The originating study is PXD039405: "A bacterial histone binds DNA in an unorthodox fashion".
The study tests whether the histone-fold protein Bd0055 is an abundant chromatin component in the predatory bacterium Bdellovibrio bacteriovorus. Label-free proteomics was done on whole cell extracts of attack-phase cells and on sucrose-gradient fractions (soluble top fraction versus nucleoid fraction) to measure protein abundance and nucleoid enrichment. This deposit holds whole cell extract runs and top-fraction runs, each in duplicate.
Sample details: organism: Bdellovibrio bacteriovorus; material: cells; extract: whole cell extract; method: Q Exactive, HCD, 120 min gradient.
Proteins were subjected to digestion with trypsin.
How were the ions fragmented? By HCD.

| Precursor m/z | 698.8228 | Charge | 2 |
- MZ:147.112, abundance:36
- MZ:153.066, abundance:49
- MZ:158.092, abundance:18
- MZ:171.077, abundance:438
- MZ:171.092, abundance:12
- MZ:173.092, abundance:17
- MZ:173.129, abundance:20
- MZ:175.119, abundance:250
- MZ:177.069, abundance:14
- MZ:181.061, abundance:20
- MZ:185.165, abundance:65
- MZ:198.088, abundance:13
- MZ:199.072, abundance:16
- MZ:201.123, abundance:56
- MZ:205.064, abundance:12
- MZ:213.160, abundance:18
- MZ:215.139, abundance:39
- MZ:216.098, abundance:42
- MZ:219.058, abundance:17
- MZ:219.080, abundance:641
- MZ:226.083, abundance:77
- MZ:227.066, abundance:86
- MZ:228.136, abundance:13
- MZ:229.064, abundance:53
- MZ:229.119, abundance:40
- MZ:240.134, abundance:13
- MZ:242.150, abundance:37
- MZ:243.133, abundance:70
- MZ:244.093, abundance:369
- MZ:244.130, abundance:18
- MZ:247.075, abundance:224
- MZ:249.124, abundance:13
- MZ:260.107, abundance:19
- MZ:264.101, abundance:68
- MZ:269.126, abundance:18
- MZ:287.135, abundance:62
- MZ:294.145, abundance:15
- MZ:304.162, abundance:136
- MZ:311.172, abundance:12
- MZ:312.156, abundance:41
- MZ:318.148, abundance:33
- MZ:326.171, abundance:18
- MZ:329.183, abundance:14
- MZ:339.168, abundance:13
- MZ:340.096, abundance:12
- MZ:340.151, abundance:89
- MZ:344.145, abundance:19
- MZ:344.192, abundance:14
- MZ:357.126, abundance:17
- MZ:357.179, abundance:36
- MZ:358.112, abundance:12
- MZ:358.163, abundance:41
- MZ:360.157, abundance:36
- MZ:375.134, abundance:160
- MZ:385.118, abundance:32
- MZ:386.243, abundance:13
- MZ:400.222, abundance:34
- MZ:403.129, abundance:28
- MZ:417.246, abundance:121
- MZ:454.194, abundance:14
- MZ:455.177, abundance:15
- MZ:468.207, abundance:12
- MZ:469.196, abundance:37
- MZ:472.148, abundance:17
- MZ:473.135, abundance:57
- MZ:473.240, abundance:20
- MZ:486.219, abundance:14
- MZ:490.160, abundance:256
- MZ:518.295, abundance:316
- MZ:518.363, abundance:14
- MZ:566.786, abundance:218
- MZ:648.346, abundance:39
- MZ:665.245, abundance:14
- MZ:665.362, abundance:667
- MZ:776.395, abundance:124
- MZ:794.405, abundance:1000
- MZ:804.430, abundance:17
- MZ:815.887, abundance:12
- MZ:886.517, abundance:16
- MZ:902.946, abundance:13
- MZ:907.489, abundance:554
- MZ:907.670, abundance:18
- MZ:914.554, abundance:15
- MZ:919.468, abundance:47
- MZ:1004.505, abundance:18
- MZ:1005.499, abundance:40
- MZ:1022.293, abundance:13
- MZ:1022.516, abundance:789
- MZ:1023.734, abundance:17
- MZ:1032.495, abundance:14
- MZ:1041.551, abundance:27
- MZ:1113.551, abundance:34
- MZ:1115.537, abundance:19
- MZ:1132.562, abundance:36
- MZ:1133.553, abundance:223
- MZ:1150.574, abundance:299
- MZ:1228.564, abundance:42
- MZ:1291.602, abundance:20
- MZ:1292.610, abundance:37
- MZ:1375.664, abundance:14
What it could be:
#1 DMQDIEFTIER [near certain, 99%]
Modifications: none; Formula: C59H93N15O22S; Precursor error: -2.1 ppm; Intensity explained: 78%; Cleavages seen: 9 of 10; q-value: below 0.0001; Measured neutral mass: 1395.631 Da
Fragment assignments:
| m/z | ion |
|---|---|
| 175.12 | y1 |
| 304.16 | y2 |
| 417.25 | y3 |
| 518.30 | y4 |
| 665.36 | y5 |
| 794.41 | y6 |
| 907.49 | y7 |
| 1022.52 | y8 |
| 1150.57 | y9 |
| 247.08 | b2 |
| 375.13 | b3 |
| 490.16 | b4 |
| 158.09 | y1-NH3 |
| 287.14 | y2-NH3 |
| 400.22 | y3-NH3 |
| 776.40 | y6-H2O |
| 1004.51 | y8-H2O |
| 1132.56 | y9-H2O |
| 1133.55 | y9-NH3 |
| 566.79 | y9-H2O++ |
| 229.06 | b2-H2O |
| 357.13 | b3-H2O |
| 472.15 | b4-H2O |
| 473.14 | b4-NH3 |
| 219.08 | a2 |
| 201.12 | int(DI-CO) |
| 215.14 | int(TI) |
| 216.10 | int(QD-CO) |
| 229.12 | int(DI) |
| 243.13 | int(IE) |
| 244.09 | int(QD) |
| 249.12 | int(FT) |
| 260.11 | int(MQ) |
| 340.15 | int(DIE-H2O) |
| 357.18 | int(QDI) |
| 358.16 | int(DIE) |
| 486.22 | int(QDIE) |